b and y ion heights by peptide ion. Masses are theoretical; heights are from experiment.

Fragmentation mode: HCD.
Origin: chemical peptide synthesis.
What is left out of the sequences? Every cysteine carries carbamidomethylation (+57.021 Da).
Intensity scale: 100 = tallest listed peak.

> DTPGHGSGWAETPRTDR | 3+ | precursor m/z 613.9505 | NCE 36
Masse 175.119 Int. 23 (y1)
Masse 217.082 Int. 4 (b2)
Masse 322.677 Int. 4 (y5^2+)
Masse 373.201 Int. 12 (y6^2+)
Masse 391.194 Int. 2 (y3)
Masse 473.241 Int. 3 (y8^2+)
Masse 508.215 Int. 1 (b5)
Masse 566.281 Int. 3 (y9^2+)
Masse 594.791 Int. 12 (y10^2+)
Masse 638.307 Int. 21 (y11^2+)
Masse 666.818 Int. 100 (y12^2+)
Masse 725.329 Int. 4 (b14^2+)
Masse 735.348 Int. 17 (y13^2+)
Masse 745.395 Int. 3 (y6)
Masse 763.858 Int. 27 (y14^2+)
Masse 812.385 Int. 20 (y15^2+)
Masse 945.475 Int. 1 (y8)
Masse 1449.651 Int. 1 (b14)

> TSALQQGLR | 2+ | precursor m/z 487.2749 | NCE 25
Masse 175.119 Int. 14 (y1)
Masse 189.087 Int. 47 (b2)
Masse 260.124 Int. 40 (b3)
Masse 288.203 Int. 5 (y2)
Masse 301.174 Int. 10 (y5^2+)
Masse 345.224 Int. 38 (y3)
Masse 357.716 Int. 16 (y6^2+)
Masse 373.208 Int. 20 (b4)
Masse 393.235 Int. 24 (y7^2+)
Masse 436.751 Int. 18 (y8^2+)
Masse 473.283 Int. 53 (y4)
Masse 501.267 Int. 8 (b5)
Masse 601.342 Int. 100 (y5)
Masse 629.325 Int. 6 (b6)
Masse 714.426 Int. 58 (y6)
Masse 785.463 Int. 84 (y7)
Masse 872.495 Int. 10 (y8)

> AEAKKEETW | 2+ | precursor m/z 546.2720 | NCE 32
Masse 201.087 Int. 100 (b2)
Masse 205.097 Int. 97 (y1)
Masse 272.124 Int. 12 (b3)
Masse 306.145 Int. 55 (y2)
Masse 329.182 Int. 5 (b6^2+)
Masse 400.219 Int. 8 (b4)
Masse 410.714 Int. 7 (y6^2+)
Masse 444.227 Int. 25 (b8^2+)
Masse 446.232 Int. 95 (y7^2+)
Masse 510.753 Int. 25 (y8^2+)
Masse 528.314 Int. 7 (b5)
Masse 657.357 Int. 16 (b6)
Masse 692.325 Int. 39 (y5)
Masse 786.399 Int. 47 (b7)
Masse 820.420 Int. 38 (y6)
Masse 887.447 Int. 45 (b8)
Masse 891.457 Int. 84 (y7)

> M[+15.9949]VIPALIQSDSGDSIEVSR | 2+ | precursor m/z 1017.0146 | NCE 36
Masse 175.119 Int. 11 (y1)
Masse 247.111 Int. 100 (b2)
Masse 262.151 Int. 10 (y2)
Masse 360.195 Int. 91 (b3)
Masse 361.219 Int. 21 (y3)
Masse 490.262 Int. 8 (y4)
Masse 528.285 Int. 8 (b5)
Masse 603.346 Int. 6 (y5)
Masse 641.369 Int. 4 (b6)
Masse 690.378 Int. 65 (y6)
Masse 805.405 Int. 4 (y7)
Masse 837.421 Int. 3 (y16^2+)
Masse 862.427 Int. 12 (y8)
Masse 949.458 Int. 67 (y9)
Masse 1064.485 Int. 15 (y10)
Masse 1151.517 Int. 42 (y11)
Masse 1279.576 Int. 39 (y12)
Masse 1392.660 Int. 40 (y13)
Masse 1505.744 Int. 15 (y14)
Masse 1576.781 Int. 6 (y15)
Masse 1673.834 Int. 85 (y16)
Masse 1786.918 Int. 5 (y17)

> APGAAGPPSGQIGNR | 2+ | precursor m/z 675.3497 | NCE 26
Masse 169.097 Int. 8 (b2)
Masse 175.119 Int. 4 (y1)
Masse 226.119 Int. 23 (b3)
Masse 289.162 Int. 1 (y2)
Masse 297.156 Int. 49 (b4)
Masse 346.183 Int. 12 (y3)
Masse 368.193 Int. 50 (b5)
Masse 414.720 Int. 1 (y8^2+)
Masse 425.214 Int. 50 (b6)
Masse 459.267 Int. 5 (y4)
Masse 463.246 Int. 47 (y9^2+)
Masse 491.757 Int. 10 (y10^2+)
Masse 522.267 Int. 5 (b7)
Masse 527.275 Int. 5 (y11^2+)
Masse 562.794 Int. 4 (y12^2+)
Masse 587.326 Int. 2 (y5)
Masse 591.305 Int. 7 (y13^2+)
Masse 619.320 Int. 1 (b8)
Masse 639.831 Int. 77 (y14^2+)
Masse 644.347 Int. 6 (y6)
Masse 706.352 Int. 2 (b9)
Masse 731.379 Int. 4 (y7)
Masse 763.373 Int. 1 (b10)
Masse 828.432 Int. 20 (y8)
Masse 891.432 Int. 3 (b11)
Masse 925.485 Int. 88 (y9)
Masse 982.506 Int. 100 (y10)
Masse 1004.516 Int. 6 (b12)
Masse 1053.544 Int. 51 (y11)
Masse 1124.581 Int. 4 (y12)
Masse 1175.580 Int. 2 (b14)
Masse 1181.602 Int. 20 (y13)

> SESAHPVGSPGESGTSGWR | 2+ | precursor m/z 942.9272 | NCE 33
Masse 175.119 Int. 4 (y1)
Masse 512.210 Int. 60 (b5)
Masse 687.326 Int. 11 (y14^2+)
Masse 708.331 Int. 6 (b7)
Masse 750.353 Int. 10 (y7)
Masse 755.855 Int. 13 (y15^2+)
Masse 765.353 Int. 4 (b8)
Masse 852.385 Int. 4 (b9)
Masse 879.396 Int. 4 (y8)
Masse 1033.470 Int. 35 (y10)
Masse 1177.523 Int. 26 (y12)
Masse 1276.592 Int. 7 (y13)
Masse 1373.644 Int. 100 (y14)